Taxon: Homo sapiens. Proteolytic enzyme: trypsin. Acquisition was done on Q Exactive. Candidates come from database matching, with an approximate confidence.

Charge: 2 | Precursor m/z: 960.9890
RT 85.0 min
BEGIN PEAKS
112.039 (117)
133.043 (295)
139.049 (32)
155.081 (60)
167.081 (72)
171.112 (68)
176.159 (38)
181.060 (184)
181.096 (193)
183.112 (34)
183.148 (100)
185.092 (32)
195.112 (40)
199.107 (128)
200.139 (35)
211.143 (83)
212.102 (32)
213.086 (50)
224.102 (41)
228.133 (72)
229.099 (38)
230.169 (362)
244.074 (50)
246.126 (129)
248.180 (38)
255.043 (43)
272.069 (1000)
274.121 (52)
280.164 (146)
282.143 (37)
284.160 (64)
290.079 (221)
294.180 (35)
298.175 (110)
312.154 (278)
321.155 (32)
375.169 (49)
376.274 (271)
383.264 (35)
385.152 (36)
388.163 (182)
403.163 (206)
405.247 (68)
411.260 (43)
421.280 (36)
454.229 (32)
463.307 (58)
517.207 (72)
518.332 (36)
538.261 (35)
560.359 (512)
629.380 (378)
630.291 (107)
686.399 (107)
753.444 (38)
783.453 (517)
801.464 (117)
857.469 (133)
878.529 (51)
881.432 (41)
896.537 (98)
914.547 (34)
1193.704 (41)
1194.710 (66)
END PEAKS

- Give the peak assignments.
  133.043: Imm-C(cam)
155.081: int(PG)
167.081: int(PS-H2O)
171.112: int(PT-CO)
181.096: int(PT-H2O)
183.148: int(LP-CO)
185.092: int(PS)
199.107: int(PT)
200.139: int(IN-CO)
211.143: int(LP)
228.133: int(IN)
230.169: tag ion
246.126: int(C(cam)I-CO)
272.069: b2-H2O
274.121: int(C(cam)I)
280.164: int(PTV-H2O)
290.079: b2
298.175: int(PTV)
375.169: a3
376.274: y1
385.152: b3-H2O
388.163: int(C(cam)IN)
403.163: b3
411.260: int(LPTV)
463.307: y2
517.207: b4
560.359: y3
629.380: y4-H3PO4
630.291: b5
686.399: y5-H3PO4
783.453: y6-H3PO4
881.432: y6
896.537: y7-H3PO4
1193.704: y10-H3PO4

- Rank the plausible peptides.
  (ac)-SC(cam)INLPTVLPGS(ph)PSK(tmt)
Estimated confidence: 99%

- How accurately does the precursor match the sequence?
  Theory gives m/z 960.9888; the error is then +0.2 ppm.

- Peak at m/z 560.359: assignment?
  That peak, m/z 560.359, is y3: the last 3 residues (PSK), charge 1+.